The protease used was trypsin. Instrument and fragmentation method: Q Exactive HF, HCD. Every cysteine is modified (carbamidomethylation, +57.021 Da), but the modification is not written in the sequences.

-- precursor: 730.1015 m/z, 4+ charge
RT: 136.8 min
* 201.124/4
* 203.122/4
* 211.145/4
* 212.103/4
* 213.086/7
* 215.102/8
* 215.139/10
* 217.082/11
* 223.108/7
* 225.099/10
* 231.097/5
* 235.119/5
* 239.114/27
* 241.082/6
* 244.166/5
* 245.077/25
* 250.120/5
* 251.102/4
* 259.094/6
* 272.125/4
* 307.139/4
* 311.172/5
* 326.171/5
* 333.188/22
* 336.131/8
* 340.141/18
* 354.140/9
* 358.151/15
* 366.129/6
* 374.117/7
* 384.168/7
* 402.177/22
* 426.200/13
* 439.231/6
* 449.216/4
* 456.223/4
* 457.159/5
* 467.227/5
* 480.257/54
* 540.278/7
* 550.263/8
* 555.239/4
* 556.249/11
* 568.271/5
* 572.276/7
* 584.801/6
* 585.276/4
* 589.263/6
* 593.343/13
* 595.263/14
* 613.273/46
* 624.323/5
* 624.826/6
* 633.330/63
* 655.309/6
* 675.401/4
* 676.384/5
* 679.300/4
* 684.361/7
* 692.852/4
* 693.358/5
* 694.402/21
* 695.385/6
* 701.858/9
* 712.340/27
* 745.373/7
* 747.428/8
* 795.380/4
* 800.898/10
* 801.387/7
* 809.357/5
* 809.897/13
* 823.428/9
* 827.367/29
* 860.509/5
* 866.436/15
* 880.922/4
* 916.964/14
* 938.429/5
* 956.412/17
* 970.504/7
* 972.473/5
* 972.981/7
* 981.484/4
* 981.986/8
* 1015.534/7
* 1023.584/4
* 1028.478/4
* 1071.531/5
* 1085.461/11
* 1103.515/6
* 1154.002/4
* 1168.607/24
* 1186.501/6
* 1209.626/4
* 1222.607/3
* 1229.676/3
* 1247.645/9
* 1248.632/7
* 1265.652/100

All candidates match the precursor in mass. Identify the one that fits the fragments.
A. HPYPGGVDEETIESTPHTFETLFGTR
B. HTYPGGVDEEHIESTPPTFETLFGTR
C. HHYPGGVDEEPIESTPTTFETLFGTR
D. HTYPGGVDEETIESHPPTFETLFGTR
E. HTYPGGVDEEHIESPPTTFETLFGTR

Selected: D, HTYPGGVDEETIESHPPTFETLFGTR.

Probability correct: 99%
Annotated peaks:
- y(3), 333.188
- y(4), 480.257
- y(5), 593.343
- y(7), 823.428
- y(8), 970.504
- y(9), 1071.531
- y(10), 1168.607
- y(10)^2, 584.801
- y(11), 1265.652
- y(11)^2, 633.330
- y(12)^2, 701.858
- y(13)^2, 745.373
- y(14)^2, 809.897
- y(15)^2, 866.436
- y(16)^2, 916.964
- y(17)^2, 981.484
- y(19)^2, 1103.515
- b(2), 239.114
- b(3), 402.177
- b(4)^2, 250.120
- b(5), 556.249
- b(6), 613.273
- b(6)^2, 307.139
- b(7), 712.340
- b(8), 827.367
- b(9), 956.412
- b(10), 1085.461
- b(11), 1186.501
- y(6)-H2O, 676.384
- y(11)-H2O, 1247.645
- y(11)-NH3, 1248.632
- y(11)-H2O^2, 624.323
- y(11)-NH3^2, 624.826
- y(12)-H2O^2, 692.852
- y(14)-H2O^2, 800.898
- y(14)-NH3^2, 801.387
- y(17)-H2O^2, 972.473
- y(17)-NH3^2, 972.981
- b(3)-H2O, 384.168
- b(6)-H2O, 595.263
- b(8)-H2O, 809.357
- b(21)-H2O^2, 1154.002
- a(6), 585.276
- PGG internal, 212.103
- ET-H2O internal, 213.086
- VD internal, 215.102
- TI internal, 215.139
- ES internal, 217.082
- SH internal, 225.099
- ET internal, 231.097
- HP internal, 235.119
- EE-H2O internal, 241.082
- DE internal, 245.077
- EE internal, 259.094
- GVD internal, 272.125
- PGGV internal, 311.172
- ESH-H2O internal, 336.131
- ESH internal, 354.140
- DEE internal, 374.117
- PGGVD internal, 426.200
- IESH internal, 467.227
- PGGVDE internal, 555.239
- y(12)-H2O^2 iso1, 693.358
- y(17)^2 iso1, 981.986